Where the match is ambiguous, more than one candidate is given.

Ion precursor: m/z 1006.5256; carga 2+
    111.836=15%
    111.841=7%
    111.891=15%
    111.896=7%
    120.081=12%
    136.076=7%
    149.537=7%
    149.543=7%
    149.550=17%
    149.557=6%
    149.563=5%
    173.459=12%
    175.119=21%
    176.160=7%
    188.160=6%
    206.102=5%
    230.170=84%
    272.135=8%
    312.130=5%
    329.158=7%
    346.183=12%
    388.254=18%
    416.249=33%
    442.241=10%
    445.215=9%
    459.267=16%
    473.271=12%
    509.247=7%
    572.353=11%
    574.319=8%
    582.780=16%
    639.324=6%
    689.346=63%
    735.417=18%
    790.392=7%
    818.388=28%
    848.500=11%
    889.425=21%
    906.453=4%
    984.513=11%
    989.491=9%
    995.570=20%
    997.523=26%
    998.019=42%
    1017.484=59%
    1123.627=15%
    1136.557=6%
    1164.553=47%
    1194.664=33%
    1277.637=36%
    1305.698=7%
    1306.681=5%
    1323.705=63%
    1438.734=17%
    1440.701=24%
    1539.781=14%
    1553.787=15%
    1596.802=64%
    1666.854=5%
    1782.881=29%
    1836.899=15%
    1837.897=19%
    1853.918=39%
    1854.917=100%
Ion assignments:
  230.170 whole tag
  1596.802 y14
  1323.705 y11
  689.346 b4
  1017.484 b7
  1164.553 b8
  998.019 precursor-NH3²⁺
  1277.637 b9
  416.249 b1
  1194.664 y10
  818.388 b5
  997.523 precursor-H2O²⁺
  1440.701 b10
  889.425 b6
  175.119 y1
  995.570 y8
  388.254 a1
  735.417 y6
  1438.734 y12
  459.267 y4
  1553.787 b11
  1123.627 y9
  1539.781 y13
  120.081 imm(F)
  346.183 y3
  473.271 b2
  848.500 y7
  572.353 y5
  442.241 y4-NH3
  989.491 a7
  574.319 b3
  272.135 y2-NH3
  790.392 y14-NH3²⁺
  1305.698 y11-H2O
  136.076 imm(Y)
  329.158 y3-NH3
  1136.557 a8
  1306.681 y11-NH3
  1666.854 b12
Putative peptide: (+229.16)-WGTDEAQFIYILGNR, 99%
Mods: a TMT 6/10/11-plex tag on the N-terminus | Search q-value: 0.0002 | Source protein: Annexin A6 (ANXA6, P08133) | Observed mass: 2011.037 Da | Order not shown by the fragments: G13-N14

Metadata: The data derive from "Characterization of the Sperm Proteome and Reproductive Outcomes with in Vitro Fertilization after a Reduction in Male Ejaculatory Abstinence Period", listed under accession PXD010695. The sample was prepared from Homo sapiens. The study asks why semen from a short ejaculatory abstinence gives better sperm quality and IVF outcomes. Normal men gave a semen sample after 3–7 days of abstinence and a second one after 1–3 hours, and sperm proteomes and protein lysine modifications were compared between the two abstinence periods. Sample details: material: sperm from semen; clinical group: normal. Peptides were generated by digestion with trypsin. For these measurements the instrument was Orbitrap Fusion and fragmentation was done by HCD.